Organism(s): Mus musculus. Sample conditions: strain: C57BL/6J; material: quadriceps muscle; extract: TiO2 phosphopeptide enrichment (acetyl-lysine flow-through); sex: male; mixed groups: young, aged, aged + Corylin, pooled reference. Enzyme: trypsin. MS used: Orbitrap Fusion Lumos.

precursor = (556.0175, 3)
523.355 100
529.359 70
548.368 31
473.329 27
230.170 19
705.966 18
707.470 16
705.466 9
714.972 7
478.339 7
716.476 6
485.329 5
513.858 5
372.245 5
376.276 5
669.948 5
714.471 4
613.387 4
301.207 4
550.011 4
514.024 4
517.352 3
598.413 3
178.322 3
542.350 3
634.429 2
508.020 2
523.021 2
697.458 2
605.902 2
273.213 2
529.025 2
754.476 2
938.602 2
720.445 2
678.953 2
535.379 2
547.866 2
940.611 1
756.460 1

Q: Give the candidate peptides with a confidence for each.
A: [TMT6plex]-AAILK[TMT6plex]AS[Phospho]PK[TMT6plex] (very likely)

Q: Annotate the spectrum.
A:
| m/z | ion |
|---|---|
| 376.276 | y1 |
| 473.329 | y2 |
| 301.207 | b1 |
| 372.245 | b2 |
| 485.329 | b3 |
| 598.413 | b4 |
| 478.339 | b5^2 |
| 513.858 | b6^2 |
| 542.350 | y3-98 |
| 613.387 | y4-98 |
| 634.429 | y8-98^2 |
| 548.368 | b7-98^2 |
| 273.213 | a1 |
| 523.355 | parent-98^3 |
| 550.011 | parent-18^3 |
| 230.170 | whole tag |

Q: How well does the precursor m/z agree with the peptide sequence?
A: Calc. m/z 556.0139, error +6.5 ppm.

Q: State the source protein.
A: Large ribosomal subunit protein eL14 (Rpl14, Q9CR57), residues 133 to 141 (shared; other genes: 1).

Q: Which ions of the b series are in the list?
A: b1, b2, b3, b4, b5 and b6.

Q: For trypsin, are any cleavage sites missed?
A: 1 found, after K5.